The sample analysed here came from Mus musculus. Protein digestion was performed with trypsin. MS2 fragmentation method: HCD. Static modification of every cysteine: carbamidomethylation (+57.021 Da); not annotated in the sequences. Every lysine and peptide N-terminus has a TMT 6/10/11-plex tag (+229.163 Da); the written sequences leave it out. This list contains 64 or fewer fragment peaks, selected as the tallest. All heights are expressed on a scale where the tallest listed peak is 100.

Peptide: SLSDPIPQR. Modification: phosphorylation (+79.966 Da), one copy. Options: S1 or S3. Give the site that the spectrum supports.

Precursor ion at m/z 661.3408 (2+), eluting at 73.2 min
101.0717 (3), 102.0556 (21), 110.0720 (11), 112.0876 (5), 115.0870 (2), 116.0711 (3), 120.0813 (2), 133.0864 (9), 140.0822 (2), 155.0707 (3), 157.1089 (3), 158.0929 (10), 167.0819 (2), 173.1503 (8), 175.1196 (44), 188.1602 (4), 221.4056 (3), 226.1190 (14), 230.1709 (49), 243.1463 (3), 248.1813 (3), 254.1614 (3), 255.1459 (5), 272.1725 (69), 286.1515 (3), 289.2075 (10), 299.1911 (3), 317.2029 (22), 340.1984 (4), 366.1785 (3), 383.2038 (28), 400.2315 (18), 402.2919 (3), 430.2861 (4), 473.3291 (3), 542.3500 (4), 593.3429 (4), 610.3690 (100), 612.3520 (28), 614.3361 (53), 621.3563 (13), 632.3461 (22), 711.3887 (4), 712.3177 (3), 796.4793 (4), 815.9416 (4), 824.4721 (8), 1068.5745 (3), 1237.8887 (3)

Modification site S3, peptide SLS(ph)DPIPQR. ion(s): b1 at 317.2029 and b2 at 430.2861 | fits: S3 | does not fit: S1.

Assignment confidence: firm
Explained peaks:
610.37 → y5
614.34 → b4-H3PO4
230.17 → cleaved tag
175.12 → y1
612.35 → prec-H3PO4++
383.20 → y3-NH3
317.20 → b1
400.23 → y3
226.12 → int. PQ
289.21 → a1
158.09 → y1-NH3
824.47 → b6-H3PO4
112.09 → Imm-R-NH3
711.39 → b5-H3PO4
430.29 → b2
593.34 → y5-NH3
101.07 → Imm-Q
402.29 → a2
286.15 → y2-NH3
157.11 → y1-H2O
712.32 → b4